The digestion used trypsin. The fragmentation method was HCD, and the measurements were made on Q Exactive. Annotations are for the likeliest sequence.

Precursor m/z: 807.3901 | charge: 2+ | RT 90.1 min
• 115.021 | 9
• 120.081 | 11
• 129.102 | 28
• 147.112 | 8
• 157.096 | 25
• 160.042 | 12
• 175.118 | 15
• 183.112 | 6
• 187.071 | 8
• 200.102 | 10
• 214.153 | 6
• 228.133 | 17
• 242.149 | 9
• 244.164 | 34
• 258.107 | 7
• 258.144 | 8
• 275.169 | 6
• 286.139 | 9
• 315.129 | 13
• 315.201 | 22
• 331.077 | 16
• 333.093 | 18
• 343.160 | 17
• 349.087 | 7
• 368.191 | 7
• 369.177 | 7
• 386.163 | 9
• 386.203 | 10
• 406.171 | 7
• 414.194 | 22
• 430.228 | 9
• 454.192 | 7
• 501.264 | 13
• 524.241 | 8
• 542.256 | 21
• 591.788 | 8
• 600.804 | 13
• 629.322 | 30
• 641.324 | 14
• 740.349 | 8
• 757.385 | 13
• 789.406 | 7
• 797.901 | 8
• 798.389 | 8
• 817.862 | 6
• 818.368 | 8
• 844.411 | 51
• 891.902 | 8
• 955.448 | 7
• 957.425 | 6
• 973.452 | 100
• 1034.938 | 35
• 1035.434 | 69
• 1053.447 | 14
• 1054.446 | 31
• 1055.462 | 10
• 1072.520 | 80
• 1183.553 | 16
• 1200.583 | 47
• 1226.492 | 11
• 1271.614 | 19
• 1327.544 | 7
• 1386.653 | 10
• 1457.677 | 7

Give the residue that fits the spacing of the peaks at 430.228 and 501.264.
The observed gap, 71.036, agrees with the residue mass of alanine (A), 71.037.

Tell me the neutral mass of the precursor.
1612.766 Da, found by subtracting 1.00728 from the m/z and multiplying the difference by 2.

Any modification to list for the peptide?
Yes, deamidation on N4.

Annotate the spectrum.
147.11 y1 | 244.16 y2 | 315.20 y3 | 430.23 y4 | 501.26 y5 | 629.32 y7 | 757.39 y8 | 844.41 y9 | 973.45 y10 | 1072.52 y11 | 1200.58 y12 | 1271.61 y13 | 1386.65 y14 | 1457.68 y15 | 157.10 b2 | 228.13 b3 | 343.16 b4 | 414.19 b5 | 542.26 b6 | 641.32 b7 | 740.35 y8-17 | 955.45 y10-18 | 1183.55 y12-17 | 591.79 y12-18^2+ | 524.24 b6-18 | 129.10 a2 | 386.20 a5 | 798.39 prec-18^2+ | 187.07 internal AN(+0.98) | 200.10 internal AQ | 258.11 internal AN(+0.98)A | 286.14 internal VAN(+0.98) | 315.13 internal N(+0.98)AQ | 386.16 internal AN(+0.98)AQ

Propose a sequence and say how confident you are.
GVAN(+0.98)AQVESQGAADAPK
Confidence in the match: 99%

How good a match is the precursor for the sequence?
By calculation the m/z is 807.3919, which means an error of -2.2 ppm.

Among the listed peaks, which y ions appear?
y1, y2, y3, y4, y5, y7, y8, y9, y10, y11, y12, y13, y14 and y15.